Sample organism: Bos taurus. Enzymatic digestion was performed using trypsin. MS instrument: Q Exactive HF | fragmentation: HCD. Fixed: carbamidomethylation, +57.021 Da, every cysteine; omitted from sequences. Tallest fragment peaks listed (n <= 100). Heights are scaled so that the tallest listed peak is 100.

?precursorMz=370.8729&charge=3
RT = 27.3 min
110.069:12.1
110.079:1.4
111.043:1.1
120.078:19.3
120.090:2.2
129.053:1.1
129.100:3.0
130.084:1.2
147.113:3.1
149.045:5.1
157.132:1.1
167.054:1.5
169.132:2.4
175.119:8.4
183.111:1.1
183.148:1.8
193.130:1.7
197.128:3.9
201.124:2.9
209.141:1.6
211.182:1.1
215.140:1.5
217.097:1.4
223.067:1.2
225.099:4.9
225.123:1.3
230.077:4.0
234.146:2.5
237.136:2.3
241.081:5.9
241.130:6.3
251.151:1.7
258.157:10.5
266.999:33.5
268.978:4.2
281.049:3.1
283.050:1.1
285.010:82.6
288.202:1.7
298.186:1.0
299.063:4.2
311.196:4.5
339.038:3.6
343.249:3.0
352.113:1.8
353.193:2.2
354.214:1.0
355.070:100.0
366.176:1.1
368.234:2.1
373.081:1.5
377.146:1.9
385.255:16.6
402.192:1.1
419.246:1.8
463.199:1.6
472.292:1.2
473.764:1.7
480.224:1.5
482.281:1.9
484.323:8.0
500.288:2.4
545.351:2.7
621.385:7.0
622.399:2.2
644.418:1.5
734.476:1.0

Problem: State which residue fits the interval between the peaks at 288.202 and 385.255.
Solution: The two peaks differ by 97.053; this matches proline (P), residue mass 97.053.

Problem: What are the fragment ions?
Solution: y(1) +R (175.119), y(2) +I (288.202), y(3) +P (385.255), y(3)²⁺ (193.130), y(4) +V (484.323), y(5) +H (621.385), y(5)²⁺ (311.196), y(6) +I (734.476), b(3) +FND (377.146), y(3)-NH3 (368.234), y(8)-NH3²⁺ (473.764), int. DIH (366.176), int. NDIH (480.224), immonium H (110.069), immonium F (120.078)

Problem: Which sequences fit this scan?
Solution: FNDIHVPIR
Conf.: 0.99
Alternative assignments: none

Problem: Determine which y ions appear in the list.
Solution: y1, y2, y3, y4, y5 and y6.

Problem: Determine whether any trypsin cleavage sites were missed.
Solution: Missed cleavages: none.